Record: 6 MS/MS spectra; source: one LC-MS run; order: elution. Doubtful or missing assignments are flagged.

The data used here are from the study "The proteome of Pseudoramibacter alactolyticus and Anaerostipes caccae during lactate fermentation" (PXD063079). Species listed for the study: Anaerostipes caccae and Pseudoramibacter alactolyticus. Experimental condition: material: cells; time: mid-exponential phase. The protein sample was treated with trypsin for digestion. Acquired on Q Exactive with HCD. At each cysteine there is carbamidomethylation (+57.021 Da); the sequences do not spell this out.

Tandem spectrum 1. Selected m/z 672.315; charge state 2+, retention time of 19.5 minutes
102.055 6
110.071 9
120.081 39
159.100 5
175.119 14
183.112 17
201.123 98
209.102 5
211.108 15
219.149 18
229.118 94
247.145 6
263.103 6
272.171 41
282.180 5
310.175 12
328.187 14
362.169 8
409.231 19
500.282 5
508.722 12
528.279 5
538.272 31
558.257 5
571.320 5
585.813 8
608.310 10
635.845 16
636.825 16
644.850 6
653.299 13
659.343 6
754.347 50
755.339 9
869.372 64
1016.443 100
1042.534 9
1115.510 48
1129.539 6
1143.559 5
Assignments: 102.055 is a1, 110.071 is Imm-H, 120.081 is Imm-F, 175.119 is y1, 201.123 is a2, 211.108 is b2-H2O, 219.149 is int(VF-CO), 229.118 is b2, 247.145 is int(VF), 263.103 is int(FD), 272.171 is y2, 310.175 is b3-H2O, 328.187 is b3, 362.169 is int(VFD), 409.231 is y3, 508.722 is y8^2+, 538.272 is y4, 558.257 is y9^2+, 653.299 is y5, 754.347 is y6, 869.372 is y7, 1016.443 is y8, 1115.510 is y9
Likeliest peptide: EVVFDTDEHPR
Est. probability: 0.99
Modifications: none | Chemical formula: C58H86N16O21 | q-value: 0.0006 | Observed mass: 1342.615 Da | Residues whose order the peaks leave open: E1-V2

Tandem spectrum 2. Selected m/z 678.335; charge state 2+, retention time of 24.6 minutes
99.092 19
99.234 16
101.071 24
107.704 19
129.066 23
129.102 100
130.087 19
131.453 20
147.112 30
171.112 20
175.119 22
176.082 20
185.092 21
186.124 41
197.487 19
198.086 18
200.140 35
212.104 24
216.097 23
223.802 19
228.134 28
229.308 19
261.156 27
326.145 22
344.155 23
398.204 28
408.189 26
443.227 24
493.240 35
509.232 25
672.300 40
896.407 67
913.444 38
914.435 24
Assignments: 101.071 is a2, 129.066 is b2, 129.102 is y1-H2O, 130.087 is y1-NH3, 147.112 is y1, 198.086 is int(TN-H2O), 200.140 is int(VQ-CO), 212.104 is b3-H2O, 216.097 is int(TN), 228.134 is int(VQ), 261.156 is y2, 326.145 is b4-H2O, 344.155 is b4, 408.189 is y3, 443.227 is b5, 509.232 is y4, 672.300 is y5, 896.407 is y7-NH3, 913.444 is y7
Likeliest peptide: AGTNVQLYTM[Oxidation]NK
Est. probability: 0.99
Modifications: oxidation on M10 | Chemical formula: C57H94N16O20S | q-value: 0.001 | Observed mass: 1354.655 Da | Residues whose order the peaks leave open: A1-G2, T3-N4, Q6-L7

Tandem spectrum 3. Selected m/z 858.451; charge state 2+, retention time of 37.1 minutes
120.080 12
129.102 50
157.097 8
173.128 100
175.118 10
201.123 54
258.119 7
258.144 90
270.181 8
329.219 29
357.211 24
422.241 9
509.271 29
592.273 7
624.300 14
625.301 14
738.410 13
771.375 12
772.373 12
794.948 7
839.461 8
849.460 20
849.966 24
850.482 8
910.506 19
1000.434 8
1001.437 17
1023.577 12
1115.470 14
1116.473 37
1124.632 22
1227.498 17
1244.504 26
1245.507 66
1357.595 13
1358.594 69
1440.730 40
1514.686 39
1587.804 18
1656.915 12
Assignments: 120.080 is Imm-F, 175.118 is y1, 592.273 is b6, 738.410 is y6, 839.461 is y7, 849.460 is precursor-H2O^2+, 849.966 is precursor-H2O^2+ 13C, 910.506 is y8, 1023.577 is y9, 1124.632 is y10, 1440.730 is y14, 1587.804 is y15
Likeliest peptide: KFGGSDTLATSYILSR
Est. probability: 0.99
Modifications: none | Chemical formula: C76H122N20O25 | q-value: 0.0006 | Observed mass: 1714.887 Da | Residues whose order the peaks leave open: G3-D6, S11-S15

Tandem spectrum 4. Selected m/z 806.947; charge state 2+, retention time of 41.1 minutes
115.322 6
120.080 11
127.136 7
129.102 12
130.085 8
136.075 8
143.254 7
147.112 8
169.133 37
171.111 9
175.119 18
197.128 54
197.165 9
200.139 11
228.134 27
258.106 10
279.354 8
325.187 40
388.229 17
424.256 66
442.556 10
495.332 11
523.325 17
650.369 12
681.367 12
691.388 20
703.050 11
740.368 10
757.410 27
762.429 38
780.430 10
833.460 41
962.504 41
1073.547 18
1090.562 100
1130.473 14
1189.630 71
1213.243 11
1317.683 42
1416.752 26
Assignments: 120.080 is Imm-F, 169.133 is a2, 175.119 is y1, 197.128 is b2, 200.139 is int(VQ-CO), 228.134 is int(VQ), 258.106 is int(QE), 325.187 is int(PVQ), 388.229 is y3, 424.256 is b4, 495.332 is a5, 523.325 is b5, 691.388 is y6, 757.410 is y14^2+, 762.429 is y7, 780.430 is b7, 833.460 is y8, 962.504 is y9, 1073.547 is y10-NH3, 1090.562 is y10, 1189.630 is y11, 1317.683 is y12, 1416.752 is y13
Likeliest peptide: VPVQVQEAAGFVVNR
Est. probability: 0.99
Modifications: none | Chemical formula: C72H117N21O21 | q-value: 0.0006 | Observed mass: 1611.879 Da | Residues whose order the peaks leave open: G10-V12, V13-N14

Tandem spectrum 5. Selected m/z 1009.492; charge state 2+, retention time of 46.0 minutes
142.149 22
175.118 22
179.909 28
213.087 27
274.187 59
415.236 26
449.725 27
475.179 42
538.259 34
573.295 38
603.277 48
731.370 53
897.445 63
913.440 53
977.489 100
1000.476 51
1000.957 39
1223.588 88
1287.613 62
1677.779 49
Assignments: 175.118 is y1, 213.087 is int(PD), 274.187 is y2, 475.179 is int(PDFD), 573.295 is y5-CH4SO, 603.277 is b5, 731.370 is b6, 897.445 is y7, 977.489 is precursor-CH4SO^2+, 1000.476 is precursor-H2O^2+, 1000.957 is precursor-NH3^2+, 1287.613 is y10, 1677.779 is y13
Likeliest peptide: KPDFDKFQDFIM[Oxidation]SEVR
Est. probability: 0.90
Modifications: oxidation on M12 | Chemical formula: C91H136N22O28S | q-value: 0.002 | Observed mass: 2016.969 Da | Residues whose order the peaks leave open: K1-D3, F4-D5, F7-D9, F10-E14

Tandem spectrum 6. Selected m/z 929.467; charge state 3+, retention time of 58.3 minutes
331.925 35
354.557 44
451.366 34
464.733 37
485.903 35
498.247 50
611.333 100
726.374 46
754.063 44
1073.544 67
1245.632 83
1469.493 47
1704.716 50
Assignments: 498.247 is b5, 611.333 is b6, 726.374 is y6, 1073.544 is y9, 1245.632 is y11
Likeliest peptide: AHFAAIPSTSGTATEVTAFSIITDYSK
Est. probability: 0.60
Could also be: another sequence or form (prob. 0.40)
Observed mass: 2785.379 Da